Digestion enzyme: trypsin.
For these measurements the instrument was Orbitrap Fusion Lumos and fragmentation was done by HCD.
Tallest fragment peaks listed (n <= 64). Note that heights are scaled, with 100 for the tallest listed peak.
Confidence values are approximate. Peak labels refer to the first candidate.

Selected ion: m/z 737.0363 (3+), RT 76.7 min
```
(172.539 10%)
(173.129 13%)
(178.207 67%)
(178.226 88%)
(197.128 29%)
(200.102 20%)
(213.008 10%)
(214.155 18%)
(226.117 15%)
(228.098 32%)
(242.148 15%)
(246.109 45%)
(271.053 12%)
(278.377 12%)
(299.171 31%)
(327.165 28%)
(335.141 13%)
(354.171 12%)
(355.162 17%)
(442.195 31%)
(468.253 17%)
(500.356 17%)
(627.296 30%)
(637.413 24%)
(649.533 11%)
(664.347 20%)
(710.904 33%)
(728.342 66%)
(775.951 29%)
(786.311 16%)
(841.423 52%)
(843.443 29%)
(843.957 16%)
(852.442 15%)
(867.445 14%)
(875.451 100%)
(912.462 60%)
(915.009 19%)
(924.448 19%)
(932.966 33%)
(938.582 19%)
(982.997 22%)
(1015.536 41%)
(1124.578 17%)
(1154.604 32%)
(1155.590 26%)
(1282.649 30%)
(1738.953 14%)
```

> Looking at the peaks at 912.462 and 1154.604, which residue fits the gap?
The gap comes to 242.142. The residue that fits is lysine (K) with a diglycine remnant of ubiquitin, residue mass 242.138.

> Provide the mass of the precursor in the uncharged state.
2208.087 Da. Working: subtract the proton mass 1.00728 from the m/z, then multiply by 3.

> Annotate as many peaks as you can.
875.451 [y14(2+)], 728.342 [y6], 912.462 [y8], 841.423 [y7], 246.109 [b3], 932.966 [y15(2+)], 1154.604 [y9], 228.098 [b3-H2O], 442.195 [b5-H2O], 1282.649 [y10], 627.296 [y5], 327.165 [b4-H2O], 924.448 [y15-NH3(2+)], 214.155 [int(LQ-CO)], 355.162 [int(PQE)], 226.117 [int(PQ)], 242.148 [int(LQ)]

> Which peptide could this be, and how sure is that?
#1 SGTVDPQELQK[+114.0429]ALTTM[+15.9949]GFR | high, 99%

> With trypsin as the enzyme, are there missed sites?
No missed sites.